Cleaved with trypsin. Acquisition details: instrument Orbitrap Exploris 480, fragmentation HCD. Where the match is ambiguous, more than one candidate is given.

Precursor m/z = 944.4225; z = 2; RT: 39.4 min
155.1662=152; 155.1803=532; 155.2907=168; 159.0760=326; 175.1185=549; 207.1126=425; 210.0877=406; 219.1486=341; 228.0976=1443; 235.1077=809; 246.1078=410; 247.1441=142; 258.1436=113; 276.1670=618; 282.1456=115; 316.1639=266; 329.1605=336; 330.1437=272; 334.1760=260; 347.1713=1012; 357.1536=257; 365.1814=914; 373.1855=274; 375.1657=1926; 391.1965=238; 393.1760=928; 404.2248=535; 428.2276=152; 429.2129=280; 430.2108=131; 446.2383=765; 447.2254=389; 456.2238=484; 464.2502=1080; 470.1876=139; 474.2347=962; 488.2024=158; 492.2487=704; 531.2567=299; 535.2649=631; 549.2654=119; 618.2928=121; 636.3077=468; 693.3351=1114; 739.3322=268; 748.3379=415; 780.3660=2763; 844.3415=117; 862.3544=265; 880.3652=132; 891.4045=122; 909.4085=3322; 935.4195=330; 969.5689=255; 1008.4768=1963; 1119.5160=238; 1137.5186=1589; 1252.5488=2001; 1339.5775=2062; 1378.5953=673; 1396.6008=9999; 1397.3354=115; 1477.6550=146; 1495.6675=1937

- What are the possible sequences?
  - GTSFVGSDEVESGTMQTR (prob. 99%)

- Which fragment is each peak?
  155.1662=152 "none"; 155.1803=532 "none"; 155.2907=168 "none"; 159.0760=326 "b2"; 175.1185=549 "y1"; 207.1126=425 "SF-CO internal"; 210.0877=406 "none"; 219.1486=341 "FV-CO internal"; 228.0976=1443 "b3-H2O"; 235.1077=809 "SF internal"; 246.1078=410 "b3"; 247.1441=142 "FV internal"; 258.1436=113 "none"; 276.1670=618 "y2"; 282.1456=115 "none"; 316.1639=266 "SFV-H2O internal"; 329.1605=336 "none"; 330.1437=272 "none"; 334.1760=260 "SFV internal"; 347.1713=1012 "none"; 357.1536=257 "none"; 365.1814=914 "a4"; 373.1855=274 "none"; 375.1657=1926 "b4-H2O"; 391.1965=238 "SFVG internal"; 393.1760=928 "b4"; 404.2248=535 "y3"; 428.2276=152 "none"; 429.2129=280 "none"; 430.2108=131 "none"; 446.2383=765 "none"; 447.2254=389 "none"; 456.2238=484 "none"; 464.2502=1080 "a5"; 470.1876=139 "none"; 474.2347=962 "b5-H2O"; 488.2024=158 "none"; 492.2487=704 "b5"; 531.2567=299 "b6-H2O"; 535.2649=631 "y4"; 549.2654=119 "b6"; 618.2928=121 "b7-H2O"; 636.3077=468 "none"; 693.3351=1114 "y6"; 739.3322=268 "y14-H2O 2+"; 748.3379=415 "y14 2+"; 780.3660=2763 "y7"; 844.3415=117 "none"; 862.3544=265 "b9-H2O"; 880.3652=132 "b9"; 891.4045=122 "y8-H2O"; 909.4085=3322 "y8"; 935.4195=330 "p-H2O 2+"; 969.5689=255 "none"; 1008.4768=1963 "y9"; 1119.5160=238 "y10-H2O"; 1137.5186=1589 "y10"; 1252.5488=2001 "none"; 1339.5775=2062 "y12"; 1378.5953=673 "y13-H2O"; 1396.6008=9999 "y13"; 1397.3354=115 "none"; 1477.6550=146 "y14-H2O"; 1495.6675=1937 "y14"

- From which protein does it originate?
  Monosaccharide ABC transporter substrate-binding protein, CUT2 family (Pden_1681, A1B2N4), residues 121 to 138.

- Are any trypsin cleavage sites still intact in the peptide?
  No.